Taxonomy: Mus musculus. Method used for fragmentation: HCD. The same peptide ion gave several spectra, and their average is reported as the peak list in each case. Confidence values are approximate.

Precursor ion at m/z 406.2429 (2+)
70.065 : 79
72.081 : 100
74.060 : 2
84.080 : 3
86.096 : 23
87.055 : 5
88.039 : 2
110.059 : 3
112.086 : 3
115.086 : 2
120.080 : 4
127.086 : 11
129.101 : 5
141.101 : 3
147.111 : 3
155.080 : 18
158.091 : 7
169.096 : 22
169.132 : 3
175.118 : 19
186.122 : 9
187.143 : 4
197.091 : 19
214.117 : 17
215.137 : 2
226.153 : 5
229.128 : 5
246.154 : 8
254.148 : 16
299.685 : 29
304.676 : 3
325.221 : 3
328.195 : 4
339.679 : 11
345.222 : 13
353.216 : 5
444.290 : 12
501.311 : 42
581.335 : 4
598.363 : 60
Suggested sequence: VNPGVVAR, probability 99%
Modifications: none; Chemical formula: C35H62N12O10; Theoretical neutral mass: 810.4712 Da; Intensity explained: 83%; Cleavages seen: 6 of 7; Protein match: Lipopolysaccharide-binding protein (Lbp, Q61805); Location: 26-33; Taxon: Mus musculus; Residues the ladder does not order: V1-N2
Fragment annotation:
70.065 : 79 "immonium P"
72.081 : 100 "immonium V"
74.060 : 2 "?"
84.080 : 3 "?"
86.096 : 23 "?"
87.055 : 5 "immonium N"
88.039 : 2 "?"
110.059 : 3 "?"
112.086 : 3 "immonium R-NH3"
115.086 : 2 "?"
120.080 : 4 "?"
127.086 : 11 "int PG-CO"
129.101 : 5 "?"
141.101 : 3 "?"
147.111 : 3 "?"
155.080 : 18 "int PG"
158.091 : 7 "y1-NH3"
169.096 : 22 "?"
169.132 : 3 "?"
175.118 : 19 "y1"
186.122 : 9 "a2"
187.143 : 4 "?"
197.091 : 19 "b2-NH3"
214.117 : 17 "b2"
215.137 : 2 "?"
226.153 : 5 "?"
229.128 : 5 "y2-NH3"
246.154 : 8 "y2"
254.148 : 16 "int PGV"
299.685 : 29 "y6^2"
304.676 : 3 "?"
325.221 : 3 "?"
328.195 : 4 "y3-NH3"
339.679 : 11 "?"
345.222 : 13 "y3"
353.216 : 5 "int PGVV"
444.290 : 12 "y4"
501.311 : 42 "y5"
581.335 : 4 "y6-NH3"
598.363 : 60 "y6"